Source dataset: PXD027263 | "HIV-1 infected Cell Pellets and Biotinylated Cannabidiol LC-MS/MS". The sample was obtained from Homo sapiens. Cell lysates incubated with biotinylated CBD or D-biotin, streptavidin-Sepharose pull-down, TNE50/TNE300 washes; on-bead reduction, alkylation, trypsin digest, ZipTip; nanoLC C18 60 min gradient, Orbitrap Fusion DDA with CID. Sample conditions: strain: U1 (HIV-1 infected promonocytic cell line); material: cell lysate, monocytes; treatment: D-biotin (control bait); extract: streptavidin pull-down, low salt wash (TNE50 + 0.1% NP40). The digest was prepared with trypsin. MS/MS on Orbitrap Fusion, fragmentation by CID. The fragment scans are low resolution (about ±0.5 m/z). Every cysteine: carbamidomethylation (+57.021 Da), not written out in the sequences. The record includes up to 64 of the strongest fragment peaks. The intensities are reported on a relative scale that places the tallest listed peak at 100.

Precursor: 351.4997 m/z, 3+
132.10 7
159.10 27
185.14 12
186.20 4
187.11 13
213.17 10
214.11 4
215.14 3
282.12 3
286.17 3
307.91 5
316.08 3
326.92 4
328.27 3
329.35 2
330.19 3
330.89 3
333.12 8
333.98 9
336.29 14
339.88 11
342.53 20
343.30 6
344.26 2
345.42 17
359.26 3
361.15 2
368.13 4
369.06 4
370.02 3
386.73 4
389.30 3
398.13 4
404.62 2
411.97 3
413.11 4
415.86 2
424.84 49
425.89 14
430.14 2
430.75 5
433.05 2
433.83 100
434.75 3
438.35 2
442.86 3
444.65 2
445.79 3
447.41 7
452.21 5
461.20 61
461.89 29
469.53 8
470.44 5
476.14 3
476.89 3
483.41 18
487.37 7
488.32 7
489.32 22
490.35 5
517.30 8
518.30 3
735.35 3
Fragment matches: [(132.10, "y1"), (185.14, "y2-H2O"), (187.11, "b2"), (424.84, "y7-H2O 2+"), (433.83, "y7 2+"), (447.41, "b4"), (461.20, "b8 2+"), (483.41, "y8 2+")]
Sequence: SVEMHHEAL
Estimated probability: 0.99
PTMs: none | Mass error: +1.5 ppm | Explained intensity: 44% | Backbone bonds with an ion: 4 of 8 | Observed mass: 1051.477 Da | Termini: one end was not made by the enzyme | Residues whose order the peaks leave open: E3-M4, H5-A8